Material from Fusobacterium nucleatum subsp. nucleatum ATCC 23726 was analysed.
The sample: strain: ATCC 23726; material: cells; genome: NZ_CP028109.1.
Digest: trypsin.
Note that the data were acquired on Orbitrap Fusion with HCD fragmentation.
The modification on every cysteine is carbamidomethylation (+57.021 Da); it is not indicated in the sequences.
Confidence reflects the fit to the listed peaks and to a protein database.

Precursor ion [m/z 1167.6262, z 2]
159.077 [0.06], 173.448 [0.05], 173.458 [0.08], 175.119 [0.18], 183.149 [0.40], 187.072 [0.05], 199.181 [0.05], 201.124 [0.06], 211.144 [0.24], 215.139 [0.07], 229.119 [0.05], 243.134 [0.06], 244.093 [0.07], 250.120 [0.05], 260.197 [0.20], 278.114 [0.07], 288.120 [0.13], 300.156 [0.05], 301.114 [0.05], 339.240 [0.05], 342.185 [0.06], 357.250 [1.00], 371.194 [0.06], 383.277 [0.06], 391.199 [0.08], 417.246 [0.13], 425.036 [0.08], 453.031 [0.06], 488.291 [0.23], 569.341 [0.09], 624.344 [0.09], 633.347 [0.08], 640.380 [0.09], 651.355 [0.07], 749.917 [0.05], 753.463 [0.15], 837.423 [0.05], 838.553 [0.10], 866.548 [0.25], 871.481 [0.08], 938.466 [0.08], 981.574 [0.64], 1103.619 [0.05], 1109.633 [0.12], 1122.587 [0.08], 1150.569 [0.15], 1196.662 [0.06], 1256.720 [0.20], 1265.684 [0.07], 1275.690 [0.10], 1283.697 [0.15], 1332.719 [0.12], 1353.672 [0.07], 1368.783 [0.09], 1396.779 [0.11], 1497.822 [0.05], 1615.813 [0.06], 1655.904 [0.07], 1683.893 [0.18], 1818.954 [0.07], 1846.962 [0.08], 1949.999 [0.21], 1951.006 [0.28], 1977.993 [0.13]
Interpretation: IIRGEALIDQSSITGEYMPIK, confident
Modified residues: none | Elemental formula: C103H172N26O33S | Precursor error: +3.3 ppm | Share of listed intensity explained: 76% | Cleavages seen: 15 of 20 | Measured neutral mass: 2333.238 Da
Annotation: y(2) at 260.197 | y(3) at 357.250 | y(4) at 488.291 | y(5) at 651.355 | y(7) at 837.423 | y(8) at 938.466 | y(12) at 1353.672 | b(3) at 383.277 | b(5) at 569.341 | b(6) at 640.380 | b(7) at 753.463 | b(8) at 866.548 | b(9) at 981.574 | b(10) at 1109.633 | b(11) at 1196.662 | b(12) at 1283.697 | b(13) at 1396.779 | b(14) at 1497.822 | b(16) at 1683.893 | b(17) at 1846.962 | b(18) at 1977.993 | y(3)-H2O at 339.240 | b(12)-H2O at 1265.684 | b(12)-H2O++ at 633.347 | a(2) at 199.181 | a(8) at 838.553 | a(13) at 1368.783 | a(16) at 1655.904 | a(17) at 1818.954 | a(18) at 1949.999 | internal TG at 159.077 | internal PI-CO at 183.149 | internal GE at 187.072 | internal SI at 201.124 | internal PI at 211.144 | internal IT at 215.139 | internal ID at 229.119 | internal DQ at 244.093 | internal TGE at 288.120 | internal MPI at 342.185 | internal GEAL at 371.194 | a(18) iso1 at 1951.006